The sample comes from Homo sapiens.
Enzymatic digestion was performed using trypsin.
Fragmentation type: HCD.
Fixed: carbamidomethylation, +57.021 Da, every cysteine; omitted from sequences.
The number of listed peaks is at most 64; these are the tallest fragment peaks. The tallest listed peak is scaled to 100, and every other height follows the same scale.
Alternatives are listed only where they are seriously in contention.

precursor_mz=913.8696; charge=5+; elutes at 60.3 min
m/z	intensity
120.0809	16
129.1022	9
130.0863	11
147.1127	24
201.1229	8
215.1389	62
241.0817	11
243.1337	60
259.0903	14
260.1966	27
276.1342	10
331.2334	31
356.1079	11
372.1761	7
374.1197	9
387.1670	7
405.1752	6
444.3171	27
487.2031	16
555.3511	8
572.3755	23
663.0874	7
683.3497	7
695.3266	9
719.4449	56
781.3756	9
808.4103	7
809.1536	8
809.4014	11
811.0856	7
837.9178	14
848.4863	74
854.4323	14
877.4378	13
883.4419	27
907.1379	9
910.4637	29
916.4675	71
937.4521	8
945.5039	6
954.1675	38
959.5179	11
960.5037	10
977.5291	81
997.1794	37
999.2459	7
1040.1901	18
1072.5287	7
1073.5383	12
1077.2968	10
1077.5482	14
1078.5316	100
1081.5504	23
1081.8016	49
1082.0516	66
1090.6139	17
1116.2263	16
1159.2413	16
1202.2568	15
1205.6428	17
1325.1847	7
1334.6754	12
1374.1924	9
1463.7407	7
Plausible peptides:
1) LEPPEEEIIEGNTKSHIMLVQRQMSVIEEDLEEFQLALK | 90%
Elemental formula: C200H326N50O67S2 | Error: +0.8 ppm | Share of listed intensity explained: 57% | Protein: N-terminal EF-hand calcium-binding protein 1 (NECAB1, Q8N987) | Position in protein: 235-273 | Species: Homo sapiens
Assignments:
120.0809	16	immonium F
129.1022	9	y1-H2O
130.0863	11	y1-NH3
147.1127	24	y1
201.1229	8	n/a
215.1389	62	a2
241.0817	11	internal EE-H2O
243.1337	60	b2
259.0903	14	internal EE
260.1966	27	y2
276.1342	10	internal FQ
331.2334	31	y3
356.1079	11	internal EED-H2O
372.1761	7	internal EEI
374.1197	9	internal EED
387.1670	7	internal EFQ-H2O
405.1752	6	internal EFQ
444.3171	27	y4
487.2031	16	internal IEED
555.3511	8	y5-NH3
572.3755	23	y5
663.0874	7	n/a
683.3497	7	n/a
695.3266	9	b6
719.4449	56	y6
781.3756	9	n/a
808.4103	7	n/a
809.1536	8	n/a
809.4014	11	n/a
811.0856	7	n/a
837.9178	14	n/a
848.4863	74	y7
854.4323	14	n/a
877.4378	13	n/a
883.4419	27	n/a
907.1379	9	n/a
910.4637	29	precursor-NH3⁵⁺
916.4675	71	n/a
937.4521	8	b8
945.5039	6	n/a
954.1675	38	n/a
959.5179	11	y8-H2O
960.5037	10	y8-NH3
977.5291	81	y8
997.1794	37	b26³⁺
999.2459	7	n/a
1040.1901	18	n/a
1072.5287	7	b19-NH3²⁺
1073.5383	12	n/a
1077.2968	10	n/a
1077.5482	14	n/a
1078.5316	100	n/a
1081.5504	23	n/a
1081.8016	49	n/a
1082.0516	66	n/a
1090.6139	17	y9
1116.2263	16	n/a
1159.2413	16	b30³⁺
1202.2568	15	n/a
1205.6428	17	y10
1325.1847	7	y22²⁺
1334.6754	12	y11
1374.1924	9	n/a
1463.7407	7	n/a